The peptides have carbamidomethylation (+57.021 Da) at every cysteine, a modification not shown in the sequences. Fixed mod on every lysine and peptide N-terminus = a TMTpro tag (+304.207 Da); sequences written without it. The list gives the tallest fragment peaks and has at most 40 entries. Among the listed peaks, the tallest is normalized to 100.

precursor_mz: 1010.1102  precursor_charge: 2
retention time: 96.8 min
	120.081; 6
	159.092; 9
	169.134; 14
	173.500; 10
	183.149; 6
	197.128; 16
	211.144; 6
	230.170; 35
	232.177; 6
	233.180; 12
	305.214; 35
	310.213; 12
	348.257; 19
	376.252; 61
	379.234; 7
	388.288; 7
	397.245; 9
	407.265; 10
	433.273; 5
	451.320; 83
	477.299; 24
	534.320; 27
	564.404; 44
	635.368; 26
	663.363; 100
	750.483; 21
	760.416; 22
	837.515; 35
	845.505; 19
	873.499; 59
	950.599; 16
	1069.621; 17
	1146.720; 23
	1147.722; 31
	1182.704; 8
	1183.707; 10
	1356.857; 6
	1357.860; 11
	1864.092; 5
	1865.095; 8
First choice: ATGEPLPVISWLK
Estimated confidence: very strong, 99%
PTMs: only the fixed ones
Elemental formula: C83[13C]14H157N17[15N]4O24
From protein: Roundabout guidance receptor 2 (Robo2, A0ABK0LCL0)
Position in protein: 441-453
Measured neutral mass: 2018.206 Da
Peaks accounted for:
* 663.363 = b(4)
* 451.320 = y(1)
* 376.252 = b(1)
* 873.499 = b(6)
* 564.404 = y(2)
* 305.214 = intact tag
* 837.515 = y(4)
* 1147.722 = y(7) 13C
* 534.320 = b(3)
* 635.368 = a(4)
* 477.299 = b(2)
* 1146.720 = y(7)
* 760.416 = b(5)
* 750.483 = y(3)
* 348.257 = a(1)
* 845.505 = a(6)
* 1069.621 = b(8)
* 950.599 = y(5)
* 197.128 = int PV
* 169.134 = int PV-CO
* 310.213 = int LPV
* 407.265 = int PLPV
* 1183.707 = b(9) 13C
* 397.245 = int PVIS
* 159.092 = immonium W
* 1182.704 = b(9)
* 183.149 = int PL-CO
* 1356.857 = y(9)
* 211.144 = int PL

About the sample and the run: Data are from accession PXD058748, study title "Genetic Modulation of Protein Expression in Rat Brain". Sample from Rattus norvegicus. Enzymatic digestion was performed using trypsin. These are HCD spectra acquired on Orbitrap Fusion.